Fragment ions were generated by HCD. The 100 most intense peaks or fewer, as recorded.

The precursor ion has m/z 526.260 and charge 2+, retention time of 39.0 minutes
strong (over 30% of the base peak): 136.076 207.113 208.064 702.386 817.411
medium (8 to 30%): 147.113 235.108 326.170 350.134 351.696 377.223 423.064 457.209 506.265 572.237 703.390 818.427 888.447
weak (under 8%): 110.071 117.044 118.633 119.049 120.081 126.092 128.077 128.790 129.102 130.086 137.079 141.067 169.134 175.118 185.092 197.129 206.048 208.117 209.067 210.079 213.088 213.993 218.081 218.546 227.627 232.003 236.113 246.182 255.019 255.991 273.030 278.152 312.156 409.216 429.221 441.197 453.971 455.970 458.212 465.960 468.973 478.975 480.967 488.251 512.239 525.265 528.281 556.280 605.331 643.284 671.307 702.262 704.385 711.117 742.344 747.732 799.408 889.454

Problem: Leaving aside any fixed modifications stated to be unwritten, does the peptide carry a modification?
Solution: No, none to report.

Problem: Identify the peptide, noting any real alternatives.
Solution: YADPVEMVK
How sure: near certain, 99%

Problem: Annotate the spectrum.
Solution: 129.10 (y1-18), 130.09 (y1-17), 136.08 (imm Y), 137.08 (imm Y+i), 147.11 (y1), 169.13 (int(PV-28)), 185.09 (int(DP-28)), 197.13 (int(PV)), 207.11 (a2), 208.12 (a2+i), 213.09 (int(DP)), 235.11 (b2), 236.11 (b2+i), 246.18 (y2), 312.16 (int(DPV)), 326.17 (int(PVE)), 350.13 (b3), 351.70 (y6(2+)), 377.22 (y3), 441.20 (int(DPVE)), 457.21 (int(PVEM)), 458.21 (int(PVEM)+i), 488.25 (y4-18), 506.27 (y4), 556.28 (int(PVEMV)), 605.33 (y5), 702.39 (y6), 703.39 (y6+i), 799.41 (y7-18), 817.41 (y7), 888.45 (y8), 889.45 (y8+i)

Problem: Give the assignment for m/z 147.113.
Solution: At m/z 147.113 the ion is y1, which denotes the last residue (K), charge 1+.